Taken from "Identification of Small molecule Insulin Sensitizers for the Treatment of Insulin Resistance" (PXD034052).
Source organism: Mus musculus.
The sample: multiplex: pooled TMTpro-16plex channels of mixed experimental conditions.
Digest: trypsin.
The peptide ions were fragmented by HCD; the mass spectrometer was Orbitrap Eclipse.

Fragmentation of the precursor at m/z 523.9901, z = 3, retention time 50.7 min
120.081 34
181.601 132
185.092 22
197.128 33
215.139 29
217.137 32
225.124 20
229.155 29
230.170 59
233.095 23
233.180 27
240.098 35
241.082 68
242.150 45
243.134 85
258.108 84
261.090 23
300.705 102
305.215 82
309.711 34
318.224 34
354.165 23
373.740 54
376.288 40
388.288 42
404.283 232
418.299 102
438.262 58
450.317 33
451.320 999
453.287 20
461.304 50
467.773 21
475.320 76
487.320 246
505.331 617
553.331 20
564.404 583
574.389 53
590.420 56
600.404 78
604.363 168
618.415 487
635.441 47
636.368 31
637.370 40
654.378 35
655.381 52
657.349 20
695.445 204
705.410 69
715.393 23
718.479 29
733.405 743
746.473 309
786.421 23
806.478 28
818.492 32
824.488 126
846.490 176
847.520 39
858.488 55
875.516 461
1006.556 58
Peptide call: [+304.2071]-VTLQEMLK[+304.2071]
P(correct): 99%
Molecular formula: C58[13C]14H126N12[15N]4O19S | Calculated monoisotopic mass: 1568.9457 Da | Intensity explained: 65% | Cleavages seen: 7 of 7 | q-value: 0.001 | Measured neutral mass: 1568.948 Da | Order not shown by the fragments: none
Fragment matches: y1 (451.320); y2 (564.404); y3 (695.445); y4 (824.488); b1 (404.283); b2 (505.331); b3 (618.415); b4 (746.473); b5 (875.516); b6 (1006.556); y4-H2O (806.478); y5-H2O++ (467.773); b2-H2O (487.320); b3-H2O (600.404); b5-NH3 (858.488); a1 (376.288); a3 (590.420); a4 (718.479); a5 (847.520); int. TL-H2O (197.128); int. TL (215.139); int. EM-CO (233.095); int. QE-H2O (240.098); int. LQ (242.150); int. QE (258.108); int. EM (261.090); whole tag (305.215)